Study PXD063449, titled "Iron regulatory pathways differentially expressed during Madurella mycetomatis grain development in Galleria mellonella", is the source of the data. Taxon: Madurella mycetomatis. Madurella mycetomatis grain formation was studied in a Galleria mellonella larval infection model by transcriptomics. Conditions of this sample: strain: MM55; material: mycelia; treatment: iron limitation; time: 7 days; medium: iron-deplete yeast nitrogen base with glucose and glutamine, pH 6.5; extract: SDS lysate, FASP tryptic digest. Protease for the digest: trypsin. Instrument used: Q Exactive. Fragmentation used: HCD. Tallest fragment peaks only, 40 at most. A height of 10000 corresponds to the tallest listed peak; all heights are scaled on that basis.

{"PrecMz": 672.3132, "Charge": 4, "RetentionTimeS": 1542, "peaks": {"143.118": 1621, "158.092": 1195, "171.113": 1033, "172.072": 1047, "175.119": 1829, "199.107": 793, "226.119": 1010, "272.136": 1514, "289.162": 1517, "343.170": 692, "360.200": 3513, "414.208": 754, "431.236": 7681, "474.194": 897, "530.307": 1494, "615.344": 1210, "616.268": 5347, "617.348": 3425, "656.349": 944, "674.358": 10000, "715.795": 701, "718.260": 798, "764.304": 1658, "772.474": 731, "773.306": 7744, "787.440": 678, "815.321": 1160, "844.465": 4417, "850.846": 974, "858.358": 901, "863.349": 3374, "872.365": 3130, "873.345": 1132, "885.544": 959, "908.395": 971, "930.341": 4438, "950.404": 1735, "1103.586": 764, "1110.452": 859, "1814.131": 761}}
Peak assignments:
| m/z | ion |
|---|---|
| 674.358 | y8 |
| 773.306 | b15(2+) |
| 431.236 | y5 |
| 616.268 | b7 |
| 844.465 | y10 |
| 360.200 | y4 |
| 863.349 | b17-18(2+) |
| 872.365 | b17(2+) |
| 175.119 | y1 |
| 950.404 | b19(2+) |
| 764.304 | b15-18(2+) |
| 143.118 | GI-28 internal |
| 289.162 | y3 |
| 272.136 | y3-17 |
| 530.307 | y6 |
| 158.092 | y1-17 |
| 172.072 | GN internal |
| 171.113 | GI internal |
| 226.119 | b3-17 |
| 656.349 | y8-18 |
| 474.194 | DRSD internal |
| 199.107 | PT internal |
| 414.208 | y5-17 |
| 715.795 | b14(2+) |
| 343.170 | y4-17 |
| 787.440 | y9 |
Interpretation: KGGNSGDPDEDRSDDPTVGIGSVAAGGR [probable]
Modified residues: none; Elemental formula: C106H172N36O46; Share of listed intensity explained: 78%; Cleavages seen: 12 of 27; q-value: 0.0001; Protein match: histidine--tRNA ligase (MMYC01_200543, A0A175WIG8); Location: 305-332; Protein's organism: Madurella mycetomatis